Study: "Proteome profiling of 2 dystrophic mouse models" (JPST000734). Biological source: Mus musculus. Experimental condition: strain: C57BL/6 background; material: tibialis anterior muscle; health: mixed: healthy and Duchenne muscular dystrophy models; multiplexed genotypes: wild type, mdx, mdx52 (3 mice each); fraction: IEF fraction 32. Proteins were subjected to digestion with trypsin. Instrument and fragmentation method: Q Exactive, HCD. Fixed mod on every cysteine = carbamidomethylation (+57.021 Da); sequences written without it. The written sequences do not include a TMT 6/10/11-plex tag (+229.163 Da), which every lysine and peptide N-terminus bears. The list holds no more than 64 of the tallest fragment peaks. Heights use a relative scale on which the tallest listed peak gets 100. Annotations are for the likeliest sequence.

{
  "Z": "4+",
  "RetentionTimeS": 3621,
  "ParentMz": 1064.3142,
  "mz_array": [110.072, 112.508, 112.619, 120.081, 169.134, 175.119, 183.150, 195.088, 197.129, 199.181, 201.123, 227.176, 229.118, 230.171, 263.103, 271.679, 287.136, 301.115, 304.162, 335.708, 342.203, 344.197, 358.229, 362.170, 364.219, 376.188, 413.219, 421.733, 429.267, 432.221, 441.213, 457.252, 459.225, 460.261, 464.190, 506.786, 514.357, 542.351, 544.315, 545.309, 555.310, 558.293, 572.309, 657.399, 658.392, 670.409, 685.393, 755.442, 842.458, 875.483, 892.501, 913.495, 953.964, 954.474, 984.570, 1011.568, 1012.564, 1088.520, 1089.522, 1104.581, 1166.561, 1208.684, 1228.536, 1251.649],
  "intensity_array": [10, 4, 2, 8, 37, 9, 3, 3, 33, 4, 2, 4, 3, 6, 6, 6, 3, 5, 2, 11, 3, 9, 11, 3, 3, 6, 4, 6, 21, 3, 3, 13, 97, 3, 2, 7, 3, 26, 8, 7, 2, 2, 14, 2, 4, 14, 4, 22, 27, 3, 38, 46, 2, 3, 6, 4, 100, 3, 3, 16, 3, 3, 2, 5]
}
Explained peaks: {"y1": 175.12, "y2": 304.16, "y3": 432.22, "y4": 545.31, "y5": 658.39, "y6": 755.44, "y7": 892.50, "y9": 1104.58, "y10": 1251.65, "y16++": 953.96, "y19++": 1088.52, "y21++": 1166.56, "b1": 358.23, "b2": 429.27, "b3": 542.35, "b4": 670.41, "b6": 842.46, "b7": 913.50, "b8": 1012.56, "b10": 1208.68, "y2-NH3": 287.14, "y7-NH3": 875.48, "a3": 514.36, "a8": 984.57, "VP-CO internal": 169.13, "GH internal": 195.09, "VP internal": 197.13, "LL-CO internal": 199.18, "SL internal": 201.12, "LL internal": 227.18, "DL internal": 229.12, "FD internal": 263.10, "QGD internal": 301.12, "DLL internal": 342.20, "PVF internal": 344.20, "VFD internal": 362.17, "FDL internal": 376.19, "PVFD internal": 459.23, "PVFDL internal": 572.31, "PVFDLL internal": 685.39, "imm H": 110.07, "imm F": 120.08, "whole tag": 230.17}
Interpretation: QALQGDAVPVFDLLILGVGPDGHTCSLFPDHPLLQER
Conf.: 0.99
Precursor error: +3.1 ppm; Residues the ladder does not order: G5-D6, P9-V10, F11-L16, G17-V18, G19-D21, G22-L27, P29-D30